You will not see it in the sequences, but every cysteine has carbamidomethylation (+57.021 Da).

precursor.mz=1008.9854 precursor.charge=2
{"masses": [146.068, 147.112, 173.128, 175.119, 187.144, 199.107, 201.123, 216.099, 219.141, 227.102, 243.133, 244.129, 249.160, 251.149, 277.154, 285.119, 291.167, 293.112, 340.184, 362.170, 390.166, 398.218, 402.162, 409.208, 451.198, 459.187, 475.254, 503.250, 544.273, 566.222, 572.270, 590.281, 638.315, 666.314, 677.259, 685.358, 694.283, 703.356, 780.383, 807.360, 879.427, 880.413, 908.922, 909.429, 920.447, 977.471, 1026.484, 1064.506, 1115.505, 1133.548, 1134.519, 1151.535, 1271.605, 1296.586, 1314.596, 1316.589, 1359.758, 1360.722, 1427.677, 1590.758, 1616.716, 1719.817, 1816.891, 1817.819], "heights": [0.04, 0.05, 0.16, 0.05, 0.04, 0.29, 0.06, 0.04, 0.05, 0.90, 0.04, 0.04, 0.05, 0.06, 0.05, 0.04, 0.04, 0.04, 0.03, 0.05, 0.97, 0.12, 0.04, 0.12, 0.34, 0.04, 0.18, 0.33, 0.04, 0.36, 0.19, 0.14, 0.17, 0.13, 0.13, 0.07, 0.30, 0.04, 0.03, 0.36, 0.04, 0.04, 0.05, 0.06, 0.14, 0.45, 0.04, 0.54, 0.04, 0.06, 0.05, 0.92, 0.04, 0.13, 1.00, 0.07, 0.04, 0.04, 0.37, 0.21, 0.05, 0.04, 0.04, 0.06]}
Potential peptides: {"SLPEYLYSSGLLQDCGSK": "firm, 99%"}
Modifications: only the fixed ones; Elemental formula: C88H137N21O31S; Theoretical neutral mass: 2015.9510 Da; Precursor mass error: +2.6 ppm; Explained intensity: 84%; Cleavages seen: 14 of 17; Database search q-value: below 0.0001; From protein: Acyl-coenzyme A thioesterase MBLAC2 (Mblac2, Q8BL86); Species: Mus musculus; Neutral mass: 2015.956 Da; Residues the ladder does not order: S1-L2, P3-E4, G16-S17
Peaks accounted for:
y12	1314.596
PEY internal	390.166
y11	1151.535
PE internal	227.102
y10	1064.506
y9	977.471
y13	1427.677
y7	807.360
y5	566.222
y4	451.198
LPEY internal	503.250
y6	694.283
PE-CO internal	199.107
y14	1590.758
b5-H2O	572.270
a2	173.128
y8	920.447
b5	590.281
y6-NH3	677.259
PEYLY internal	666.314
y12-H2O	1296.586
b4-H2O	409.208
b6-H2O	685.358
y16++ isotope	909.429
b2	201.123
YL-CO internal	249.160
y11-NH3	1134.519
y16++	908.922
y1	147.112
YL internal	277.154
EY internal	293.112
y3	291.167
b6	703.356
LPE internal	340.184

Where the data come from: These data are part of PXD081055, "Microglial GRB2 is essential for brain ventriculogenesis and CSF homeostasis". The sample was prepared from Mus musculus. enzyme=trypsin. MS2 spectra: HCD, acquired on Q Exactive Plus.